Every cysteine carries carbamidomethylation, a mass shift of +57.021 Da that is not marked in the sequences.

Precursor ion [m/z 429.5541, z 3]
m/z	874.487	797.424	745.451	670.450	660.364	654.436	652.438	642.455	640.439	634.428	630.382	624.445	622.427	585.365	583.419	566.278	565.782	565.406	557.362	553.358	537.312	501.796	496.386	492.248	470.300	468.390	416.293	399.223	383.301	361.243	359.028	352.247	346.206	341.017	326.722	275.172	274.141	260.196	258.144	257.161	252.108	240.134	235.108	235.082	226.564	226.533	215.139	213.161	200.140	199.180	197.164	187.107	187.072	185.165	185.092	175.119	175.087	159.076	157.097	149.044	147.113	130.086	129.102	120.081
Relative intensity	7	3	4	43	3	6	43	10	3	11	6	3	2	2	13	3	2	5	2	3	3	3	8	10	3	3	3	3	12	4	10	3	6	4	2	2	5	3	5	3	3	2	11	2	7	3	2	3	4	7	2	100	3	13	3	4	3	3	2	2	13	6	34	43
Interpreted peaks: 147.113 y1+ +K, 275.172 y2+ +Q, 346.206 y3+ +A, 660.364 y6+ +SNL, 129.102 y1-H2O+, 130.086 y1-NH3+, 257.161 y2-H2O+, 258.144 y2-NH3+, 235.108 a2+, 120.081 imm. F
Call: DFNHLSNLAQK
Probability correct: 90%
PTMs: none
Mass error: -0.8 ppm
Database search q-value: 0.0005
From protein: Aminomethyltransferase (gcvT, H9UCE8)
Position in protein: 213-223
Taxon: Fervidobacterium pennivorans

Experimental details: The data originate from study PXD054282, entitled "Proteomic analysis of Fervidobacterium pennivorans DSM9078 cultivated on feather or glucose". The material is from Fervidobacterium pennivorans DSM 9078. Recorded for this sample: strain: DSM 9078; genome: CP003260. Digestion: trypsin. These spectra were measured on Orbitrap Exploris 480.